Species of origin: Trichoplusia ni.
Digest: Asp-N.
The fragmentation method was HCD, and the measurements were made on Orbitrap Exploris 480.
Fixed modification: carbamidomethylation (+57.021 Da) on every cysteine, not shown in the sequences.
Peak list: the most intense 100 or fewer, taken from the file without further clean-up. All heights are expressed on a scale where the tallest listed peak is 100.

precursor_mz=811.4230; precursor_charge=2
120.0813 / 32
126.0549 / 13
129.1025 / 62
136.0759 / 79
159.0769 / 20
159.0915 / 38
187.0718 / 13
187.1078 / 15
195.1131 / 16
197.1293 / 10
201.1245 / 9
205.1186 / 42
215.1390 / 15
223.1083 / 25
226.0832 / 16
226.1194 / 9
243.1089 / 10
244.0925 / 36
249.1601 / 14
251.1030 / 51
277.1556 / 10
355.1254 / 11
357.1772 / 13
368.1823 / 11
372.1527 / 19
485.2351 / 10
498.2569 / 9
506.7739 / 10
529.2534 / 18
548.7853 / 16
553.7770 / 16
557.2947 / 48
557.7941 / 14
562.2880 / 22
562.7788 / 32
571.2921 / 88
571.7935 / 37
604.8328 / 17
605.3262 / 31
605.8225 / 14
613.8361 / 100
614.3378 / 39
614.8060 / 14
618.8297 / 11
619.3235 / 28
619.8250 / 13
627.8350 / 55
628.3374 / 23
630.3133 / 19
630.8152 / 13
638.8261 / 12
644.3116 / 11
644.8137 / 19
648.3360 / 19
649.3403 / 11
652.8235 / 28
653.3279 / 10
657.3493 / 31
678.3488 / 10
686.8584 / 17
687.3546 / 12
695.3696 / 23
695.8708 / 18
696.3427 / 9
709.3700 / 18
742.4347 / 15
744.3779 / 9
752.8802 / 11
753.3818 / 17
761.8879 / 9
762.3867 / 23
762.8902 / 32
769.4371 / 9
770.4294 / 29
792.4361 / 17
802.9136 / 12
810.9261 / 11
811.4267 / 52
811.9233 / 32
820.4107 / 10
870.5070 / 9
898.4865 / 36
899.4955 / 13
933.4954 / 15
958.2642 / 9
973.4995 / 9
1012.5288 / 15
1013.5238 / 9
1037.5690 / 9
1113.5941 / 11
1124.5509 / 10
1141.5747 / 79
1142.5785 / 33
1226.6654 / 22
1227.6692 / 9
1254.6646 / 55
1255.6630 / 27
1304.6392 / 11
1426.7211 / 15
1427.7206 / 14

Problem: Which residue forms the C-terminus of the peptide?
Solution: V, that is, valine.

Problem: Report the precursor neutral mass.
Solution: 1620.831 Da [(m/z − 1.00728) × 2].

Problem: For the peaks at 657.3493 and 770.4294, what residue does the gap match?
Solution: Spacing 113.0801 -> leucine or isoleucine (L/I), residue mass 113.0841.

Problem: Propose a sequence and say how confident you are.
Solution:
1) DAWRKIQNEIYSV - secure

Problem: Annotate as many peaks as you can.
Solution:
b(9)^2+ 571.29
b(9) 1141.57
immonium Y 136.08
b(10) 1254.66
b(10)^2+ 627.84
precursor^2+ 811.43
int YS 251.10
y(2) 205.12
immonium W 159.09
b(9)^2+ isotope 571.79
int NE 244.09
b(7) 898.49
b(9) isotope 1142.58
b(9)-NH3^2+ 562.78
precursor^2+ isotope 811.92
b(5) 657.35
b(6) 770.43
b(10)-NH3^2+ 619.32
b(10) isotope 1255.66
int YS-CO 223.11
b(10)^2+ isotope 628.34
a(10) 1226.67
b(9)-H2O^2+ 562.29
a(2) 159.08
int QNE 372.15
b(11)^2+ 709.37
b(4) 529.25
b(12)^2+ isotope 753.38
int NE-H2O 226.08
y(2)-H2O 187.11
b(8) 1012.53
a(6) 742.43
int IY-CO 249.16
b(7) isotope 899.50
b(10)-NH3^2+ isotope 619.83
b(2) 187.07
int NEI 357.18
precursor-NH3^2+ 802.91
b(10)-H2O^2+ 618.83
b(12)^2+ 752.88
y(3) 368.18
int IQNE 485.24
b(8)^2+ 506.77
b(9)-NH3 1124.55
int QN 243.11
int IY 277.16
a(10) isotope 1227.67
b(12)-NH3^2+ 744.38
b(8)-NH3^2+ 498.26
b(8) isotope 1013.52

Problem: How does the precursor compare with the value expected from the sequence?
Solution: The calculated m/z is 811.4203, so the error is +3.4 ppm.

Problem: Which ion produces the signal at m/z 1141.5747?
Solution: For m/z 1141.5747, the assignment is b(9): the first 9 residues (DAWRKIQNE), charge 1+.

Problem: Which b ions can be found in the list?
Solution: b2, b4, b5, b6, b7, b8, b9, b10, b11 and b12.

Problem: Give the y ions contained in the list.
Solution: y2 and y3.